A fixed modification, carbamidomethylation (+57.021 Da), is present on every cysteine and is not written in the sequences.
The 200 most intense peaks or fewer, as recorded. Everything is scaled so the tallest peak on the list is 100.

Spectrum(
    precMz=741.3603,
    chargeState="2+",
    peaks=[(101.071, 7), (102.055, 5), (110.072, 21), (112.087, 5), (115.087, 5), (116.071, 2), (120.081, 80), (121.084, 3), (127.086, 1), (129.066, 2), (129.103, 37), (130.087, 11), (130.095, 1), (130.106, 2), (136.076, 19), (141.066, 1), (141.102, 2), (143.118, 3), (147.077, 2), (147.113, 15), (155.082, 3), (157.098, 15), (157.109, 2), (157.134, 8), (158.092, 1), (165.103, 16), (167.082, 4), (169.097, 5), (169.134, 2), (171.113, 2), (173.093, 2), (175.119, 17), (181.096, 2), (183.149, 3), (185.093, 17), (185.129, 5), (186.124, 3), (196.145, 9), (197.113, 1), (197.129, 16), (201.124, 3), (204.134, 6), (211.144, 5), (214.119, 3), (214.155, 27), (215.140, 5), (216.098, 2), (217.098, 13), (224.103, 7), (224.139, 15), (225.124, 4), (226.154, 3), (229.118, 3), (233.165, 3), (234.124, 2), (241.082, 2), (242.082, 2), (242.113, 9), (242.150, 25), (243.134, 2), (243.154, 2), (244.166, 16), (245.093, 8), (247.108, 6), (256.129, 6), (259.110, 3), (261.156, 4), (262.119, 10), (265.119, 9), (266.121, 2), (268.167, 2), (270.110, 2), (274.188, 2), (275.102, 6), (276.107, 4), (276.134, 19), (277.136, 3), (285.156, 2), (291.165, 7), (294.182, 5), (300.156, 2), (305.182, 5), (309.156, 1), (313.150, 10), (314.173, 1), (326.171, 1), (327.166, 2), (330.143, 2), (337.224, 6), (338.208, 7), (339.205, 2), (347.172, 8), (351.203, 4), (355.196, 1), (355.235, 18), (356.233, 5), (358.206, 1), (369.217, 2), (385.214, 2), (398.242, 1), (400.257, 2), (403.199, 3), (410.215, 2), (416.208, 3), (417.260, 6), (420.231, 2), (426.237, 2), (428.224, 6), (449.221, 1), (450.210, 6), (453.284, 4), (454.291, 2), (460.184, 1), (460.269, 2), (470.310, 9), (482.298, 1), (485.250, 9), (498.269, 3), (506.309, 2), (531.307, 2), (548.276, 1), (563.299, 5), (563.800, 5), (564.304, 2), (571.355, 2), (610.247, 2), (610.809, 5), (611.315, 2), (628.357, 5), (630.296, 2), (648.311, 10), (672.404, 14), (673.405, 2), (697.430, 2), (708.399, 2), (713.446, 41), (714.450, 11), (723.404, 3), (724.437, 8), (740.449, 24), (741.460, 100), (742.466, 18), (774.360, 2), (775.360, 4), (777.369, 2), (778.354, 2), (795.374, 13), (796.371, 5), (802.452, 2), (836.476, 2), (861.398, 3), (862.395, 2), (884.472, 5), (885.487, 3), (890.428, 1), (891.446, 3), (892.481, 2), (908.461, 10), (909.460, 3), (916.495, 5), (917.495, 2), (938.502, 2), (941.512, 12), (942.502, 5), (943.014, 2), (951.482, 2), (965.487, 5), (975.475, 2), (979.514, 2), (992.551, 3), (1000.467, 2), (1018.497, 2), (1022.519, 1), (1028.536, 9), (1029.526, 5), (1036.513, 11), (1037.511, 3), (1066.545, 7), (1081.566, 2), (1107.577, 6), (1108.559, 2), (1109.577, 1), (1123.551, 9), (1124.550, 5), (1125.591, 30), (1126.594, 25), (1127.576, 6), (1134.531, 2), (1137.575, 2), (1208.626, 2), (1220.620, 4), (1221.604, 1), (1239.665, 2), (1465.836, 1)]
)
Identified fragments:
120.081 → imm F
129.103 → y1-H2O
242.150 → GAL internal
110.072 → imm H
136.076 → imm Y
147.113 → y1
795.374 → y7
130.087 → y1-NH3
1036.513 → y10
648.311 → y6
313.150 → PSGA internal
262.119 → b2
908.461 → y8
1123.551 → y11
485.250 → y5
242.113 → PSG internal
245.093 → b2-NH3
224.103 → PSG-H2O internal
291.165 → y3
428.224 → y4
1124.550 → y11 M+1
796.371 → y7 M+1
610.809 → y12++
1220.620 → y12
1037.511 → y10 M+1
121.084 → imm F M+1
909.460 → y8 M+1
891.446 → y8-NH3
777.369 → y7-H2O
611.315 → y12++ M+1
234.124 → a2
426.237 → PSGAL internal
630.296 → y6-H2O
216.098 → SGA internal
243.154 → GAL internal M+1
778.354 → y7-NH3
1018.497 → y10-H2O
130.106 → y1-H2O M+1
979.514 → y9
410.215 → y4-H2O
Peptide call: FNPSGALFYGHGSK, probability 0.98
Elemental formula: C69H96N18O19; Calculated monoisotopic mass: 1480.7099 Da; Precursor mass error: -2.6 ppm; Matched intensity: 30%; Bond coverage: 11 of 13; From protein: Cystathionine gamma-synthase (met-7, P38675); Taxon: Neurospora crassa; Stretches of unproven order: F1-N2, G12-S13

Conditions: This one is from Neurospora crassa. Cleaved with trypsin. Spectra from Q Exactive.